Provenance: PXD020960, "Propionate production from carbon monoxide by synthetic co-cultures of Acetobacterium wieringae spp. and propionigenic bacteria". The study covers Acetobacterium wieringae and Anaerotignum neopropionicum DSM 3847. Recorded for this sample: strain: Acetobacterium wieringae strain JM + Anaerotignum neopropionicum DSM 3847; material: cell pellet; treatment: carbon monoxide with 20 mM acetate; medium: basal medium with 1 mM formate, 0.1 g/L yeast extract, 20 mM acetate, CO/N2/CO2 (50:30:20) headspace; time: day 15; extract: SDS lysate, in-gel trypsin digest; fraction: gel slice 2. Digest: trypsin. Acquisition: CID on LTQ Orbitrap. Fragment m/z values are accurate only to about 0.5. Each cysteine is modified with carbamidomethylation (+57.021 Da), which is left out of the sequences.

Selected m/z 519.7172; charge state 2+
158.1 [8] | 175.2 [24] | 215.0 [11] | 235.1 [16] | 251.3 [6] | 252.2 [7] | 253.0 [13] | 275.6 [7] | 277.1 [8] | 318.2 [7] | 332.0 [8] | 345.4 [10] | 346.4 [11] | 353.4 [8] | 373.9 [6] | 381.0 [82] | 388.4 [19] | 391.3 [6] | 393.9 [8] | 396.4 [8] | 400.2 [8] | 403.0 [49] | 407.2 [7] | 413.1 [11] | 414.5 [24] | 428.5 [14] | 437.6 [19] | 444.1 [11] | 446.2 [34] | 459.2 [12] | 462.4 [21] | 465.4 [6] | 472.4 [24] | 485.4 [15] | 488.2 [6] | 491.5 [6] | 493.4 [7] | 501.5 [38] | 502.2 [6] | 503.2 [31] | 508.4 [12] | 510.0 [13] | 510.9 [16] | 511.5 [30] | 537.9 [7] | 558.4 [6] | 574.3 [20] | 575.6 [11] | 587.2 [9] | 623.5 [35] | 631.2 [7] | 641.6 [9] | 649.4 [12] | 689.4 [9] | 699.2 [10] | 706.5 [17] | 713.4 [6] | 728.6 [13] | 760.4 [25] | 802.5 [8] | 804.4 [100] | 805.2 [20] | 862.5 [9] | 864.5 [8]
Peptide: FSDDDFHR
Estimated confidence: very high
PTMs: none
Molecular formula: C45H59N13O16
Monoisotopic mass: 1037.4203 Da
Cleavages seen: 6 of 7
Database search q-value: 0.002
Precursor neutral mass: 1037.420 Da
Residues whose order the peaks leave open: F6-H7
Explained peaks:
158.1 [8] <y1-NH3> | 175.2 [24] <y1> | 215.0 [11] <unassigned> | 235.1 [16] <b2> | 251.3 [6] <unassigned> | 252.2 [7] <unassigned> | 253.0 [13] <unassigned> | 275.6 [7] <unassigned> | 277.1 [8] <unassigned> | 318.2 [7] <unassigned> | 332.0 [8] <unassigned> | 345.4 [10] <y5²⁺> | 346.4 [11] <unassigned> | 353.4 [8] <unassigned> | 373.9 [6] <unassigned> | 381.0 [82] <unassigned> | 388.4 [19] <unassigned> | 391.3 [6] <unassigned> | 393.9 [8] <unassigned> | 396.4 [8] <unassigned> | 400.2 [8] <unassigned> | 403.0 [49] <y6²⁺> | 407.2 [7] <unassigned> | 413.1 [11] <unassigned> | 414.5 [24] <unassigned> | 428.5 [14] <unassigned> | 437.6 [19] <unassigned> | 444.1 [11] <unassigned> | 446.2 [34] <y7²⁺> | 459.2 [12] <y3> | 462.4 [21] <unassigned> | 465.4 [6] <unassigned> | 472.4 [24] <unassigned> | 485.4 [15] <unassigned> | 488.2 [6] <unassigned> | 491.5 [6] <unassigned> | 493.4 [7] <unassigned> | 501.5 [38] <unassigned> | 502.2 [6] <unassigned> | 503.2 [31] <unassigned> | 508.4 [12] <unassigned> | 510.0 [13] <unassigned> | 510.9 [16] <parent-H2O²⁺> | 511.5 [30] <unassigned> | 537.9 [7] <unassigned> | 558.4 [6] <unassigned> | 574.3 [20] <y4> | 575.6 [11] <unassigned> | 587.2 [9] <unassigned> | 623.5 [35] <unassigned> | 631.2 [7] <unassigned> | 641.6 [9] <unassigned> | 649.4 [12] <unassigned> | 689.4 [9] <y5> | 699.2 [10] <unassigned> | 706.5 [17] <unassigned> | 713.4 [6] <unassigned> | 728.6 [13] <unassigned> | 760.4 [25] <unassigned> | 802.5 [8] <unassigned> | 804.4 [100] <y6> | 805.2 [20] <y6 13C> | 862.5 [9] <unassigned> | 864.5 [8] <b7>